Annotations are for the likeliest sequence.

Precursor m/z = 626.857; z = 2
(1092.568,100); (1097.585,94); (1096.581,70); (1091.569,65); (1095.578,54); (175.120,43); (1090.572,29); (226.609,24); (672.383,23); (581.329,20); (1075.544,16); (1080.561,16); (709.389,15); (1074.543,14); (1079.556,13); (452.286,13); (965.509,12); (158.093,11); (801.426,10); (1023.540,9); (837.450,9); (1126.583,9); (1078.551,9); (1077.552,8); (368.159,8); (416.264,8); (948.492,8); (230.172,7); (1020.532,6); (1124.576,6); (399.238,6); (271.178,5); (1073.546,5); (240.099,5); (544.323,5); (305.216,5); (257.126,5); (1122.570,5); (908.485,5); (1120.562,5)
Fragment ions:
y1-NH3: 158.093
y1: 175.120
QAG internal: 257.126
y2-NH3: 271.178
cleaved tag: 305.216
y4-NH3: 399.238
y4: 416.264
b1: 452.286
y5: 544.323
b2: 581.329
y6: 672.383
b3: 709.389
y7: 801.426
b4: 837.450
b5: 908.485
b6: 965.509
Peptide call: [TMTpro]-FEQQAGLR
ID confidence: very high
Chemical formula: C49[13C]7H90N14[15N]2O16 | Measured neutral mass: 1251.699 Da | Residues whose order the peaks leave open: none

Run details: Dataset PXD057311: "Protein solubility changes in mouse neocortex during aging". Species sampled: Mus musculus. Sample conditions: run type: fraction series; material: neocortex; fraction: basic pH fraction 64. Enzyme used for proteolysis: trypsin. Instrument: Orbitrap Exploris 480; fragmentation: HCD.